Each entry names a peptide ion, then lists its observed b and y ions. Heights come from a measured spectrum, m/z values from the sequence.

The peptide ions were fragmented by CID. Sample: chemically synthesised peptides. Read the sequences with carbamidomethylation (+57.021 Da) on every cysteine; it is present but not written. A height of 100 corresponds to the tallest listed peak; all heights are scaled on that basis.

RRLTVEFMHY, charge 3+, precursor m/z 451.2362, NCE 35
157.108	1	b_2^2+
160.074	1	y_2^2+
182.081	6	y_1
213.650	1	b_3^2+
264.174	1	b_4^2+
313.210	1	b_2
313.708	1	b_5^2+
319.140	5	y_2
378.230	14	b_6^2+
413.184	1	y_6^2+
426.294	1	b_3
463.707	1	y_7^2+
517.284	100	b_8^2+
520.250	1	y_8^2+
585.814	53	b_9^2+
597.249	1	y_4
598.300	1	y_9^2+
626.410	1	b_5
726.292	1	y_5
755.452	1	b_6
825.360	1	y_6
902.521	1	b_7
926.408	1	y_7
1033.561	1	b_8
1039.492	1	y_8

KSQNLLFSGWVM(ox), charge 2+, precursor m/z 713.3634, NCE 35
216.134	1	b_2
265.122	37	y_2
344.193	3	b_3
416.240	1	b_7^2+
451.201	8	y_3
458.236	3	b_4
488.267	1	b_9^2+
508.222	20	y_4
571.320	44	b_5
581.306	11	b_10^2+
595.254	76	y_5
630.840	27	b_11^2+
684.404	100	b_6
742.323	90	y_6
831.472	97	b_7
855.407	52	y_7
918.504	33	b_8
968.491	8	y_8
975.526	14	b_9
1082.534	6	y_9
1161.605	67	b_10
1210.593	3	y_10
1260.674	81	b_11
1297.625	1	y_11

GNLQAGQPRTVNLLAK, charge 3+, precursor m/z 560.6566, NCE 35
166.121	1	y_3^2+
172.072	4	b_2
218.150	1	y_2
285.156	11	b_3
329.218	1	y_6^2+
331.234	1	y_3
379.742	1	y_7^2+
413.214	4	b_4
457.793	1	y_8^2+
461.746	1	b_9^2+
484.251	8	b_5
506.319	17	y_9^2+
512.270	1	b_10^2+
541.273	5	b_6
570.348	10	y_10^2+
598.859	76	y_11^2+
618.826	1	b_12^2+
634.378	100	y_12^2+
657.429	1	y_6
669.331	4	b_7
675.368	1	b_13^2+
698.407	94	y_13^2+
731.910	1	b_14^2+
754.949	32	y_14^2+
758.477	1	y_7
766.384	1	b_8
767.428	1	b_15^2+
914.578	1	y_8
922.485	1	b_9
1011.631	1	y_9
1023.533	1	b_10
1122.601	1	b_11
1196.711	1	y_11

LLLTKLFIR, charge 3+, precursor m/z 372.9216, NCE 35
144.605	1	y_2^2+
175.119	1	y_1
218.139	1	y_3^2+
227.175	11	b_2
274.681	1	y_4^2+
285.205	1	b_5^2+
288.203	1	y_2
338.729	1	y_5^2+
340.259	1	b_3
341.747	1	b_6^2+
389.253	4	y_6^2+
415.281	1	b_7^2+
435.271	1	y_3
441.307	1	b_4
445.795	100	y_7^2+
471.823	1	b_8^2+
502.337	10	y_8^2+
548.355	1	y_4
569.402	1	b_5
676.450	1	y_5
682.486	1	b_6
777.498	1	y_6
829.555	1	b_7

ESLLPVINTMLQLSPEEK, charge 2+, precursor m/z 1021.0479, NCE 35
330.166	4	b_3
405.198	2	y_3
443.250	11	b_4
502.251	67	y_4
537.779	2	y_9^2+
540.303	2	b_5
588.302	9	y_10^2+
589.283	29	y_5
639.371	9	b_6
645.324	1	y_11^2+
701.866	3	y_12^2+
702.367	28	y_6
751.400	9	y_13^2+
752.455	17	b_7
799.927	68	y_14^2+
830.425	11	y_7
866.498	4	b_8
913.011	13	y_16^2+
943.509	20	y_8
956.527	18	y_17^2+
967.546	29	b_9
1074.550	14	y_9
1098.586	13	b_10
1175.598	17	y_10
1211.670	8	b_11
1289.641	38	y_11
1339.729	8	b_12
1402.725	20	y_12
1452.813	16	b_13
1501.793	7	y_13
1539.845	39	b_14
1598.846	100	y_14
1711.930	2	y_15
1765.940	3	b_16

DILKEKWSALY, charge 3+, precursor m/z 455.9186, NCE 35
182.081	39	y_1
229.118	15	b_2
295.165	4	y_2
300.174	1	b_5^2+
342.202	10	b_3
364.221	1	b_6^2+
384.208	1	y_6^2+
448.729	1	y_7^2+
457.261	1	b_7^2+
470.297	2	b_4
500.777	4	b_8^2+
512.777	2	y_8^2+
536.295	10	b_9^2+
569.319	34	y_9^2+
592.837	100	b_10^2+
599.340	2	b_5
625.861	1	y_10^2+
639.314	1	y_5
727.435	1	b_6
767.409	1	y_6
896.451	1	y_7
913.514	1	b_7
1000.546	1	b_8
1071.583	1	b_9

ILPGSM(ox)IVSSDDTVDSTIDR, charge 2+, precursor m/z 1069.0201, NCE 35
324.228	1	b_3
381.250	1	b_4
403.230	3	y_3
468.282	1	b_5
504.278	6	y_4
591.310	36	y_5
612.273	1	y_11^2+
615.317	6	b_6
655.789	1	y_12^2+
706.337	35	y_6
728.401	12	b_7
761.865	1	y_14^2+
805.405	11	y_7
827.470	32	b_8
878.899	3	y_16^2+
906.453	25	y_8
907.410	12	y_17^2+
914.502	14	b_9
1001.534	6	b_10
1012.478	19	y_19^2+
1021.480	23	y_9
1116.561	5	b_11
1136.507	20	y_10
1223.539	34	y_11
1231.588	5	b_12
1310.571	100	y_12
1332.635	4	b_13
1409.639	41	y_13
1431.704	13	b_14
1522.723	14	y_14
1546.730	7	b_15
1633.763	2	b_16
1669.759	4	y_15
1734.810	1	b_17
1756.791	2	y_16
1813.812	2	y_17
1847.894	2	b_18
1910.865	5	y_18
1962.921	3	b_19

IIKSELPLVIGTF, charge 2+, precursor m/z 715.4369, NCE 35
227.175	2	b_2
267.134	6	y_2
324.155	9	y_3
342.718	1	b_6^2+
355.270	2	b_3
391.245	1	b_7^2+
437.239	20	y_4
442.302	1	b_4
447.787	1	b_8^2+
497.321	6	b_9^2+
536.308	8	y_5
553.863	6	b_10^2+
571.345	14	b_5
582.374	5	b_11^2+
602.353	1	y_11^2+
632.897	27	b_12^2+
649.392	4	y_6
658.895	1	y_12^2+
684.429	100	b_6
746.445	92	y_7
781.482	3	b_7
859.529	13	y_8
894.566	12	b_8
988.571	1	y_9
993.634	82	b_9
1075.603	13	y_10
1106.718	58	b_10
1163.740	10	b_11
1203.698	14	y_11
1264.787	2	b_12
1316.782	1	y_12

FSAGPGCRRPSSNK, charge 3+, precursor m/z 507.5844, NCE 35
147.113	1	y_1
218.114	1	y_4^2+
235.108	8	b_2
261.156	1	y_2
266.640	1	y_5^2+
306.145	1	b_3
344.690	1	y_6^2+
348.188	1	y_3
363.166	1	b_4
417.190	1	b_8^2+
422.741	1	y_7^2+
435.220	1	y_4
460.219	1	b_5
517.241	1	b_6
531.267	1	y_9^2+
532.273	2	y_5
579.793	26	y_10^2+
587.283	1	b_11^2+
608.304	17	y_11^2+
630.799	1	b_12^2+
643.823	69	y_12^2+
677.271	1	b_7
687.339	100	y_13^2+
687.820	100	b_13^2+
688.374	32	y_6
833.372	1	b_8
844.475	1	y_7
989.473	1	b_9
1004.505	1	y_8